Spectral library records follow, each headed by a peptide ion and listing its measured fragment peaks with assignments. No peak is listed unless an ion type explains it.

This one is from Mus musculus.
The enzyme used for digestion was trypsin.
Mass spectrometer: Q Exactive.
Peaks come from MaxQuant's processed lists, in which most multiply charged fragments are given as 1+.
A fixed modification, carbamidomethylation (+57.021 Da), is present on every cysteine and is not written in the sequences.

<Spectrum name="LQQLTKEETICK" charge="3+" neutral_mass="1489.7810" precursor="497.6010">
<mzs>129.102 130.086 133.043 147.113 214.155 225.123 242.150 289.133 307.143 521.277 650.318 680.844 779.357 907.456 1008.504 1232.620</mzs>
<intensities>842 256 164 301 235 432 999 113 614 146 107 166 228 121 181 190</intensities>
<ion>"y1-H2O" "y1-NH3" "C(cam) immonium" "y1" "a2" "b2-NH3" "b2" "y2-H2O" "y2" "y4" "y5" "y11-NH3(2+)" "y6" "y7" "y8" "y10-NH3"</ion>
</Spectrum>
Confidence: 99%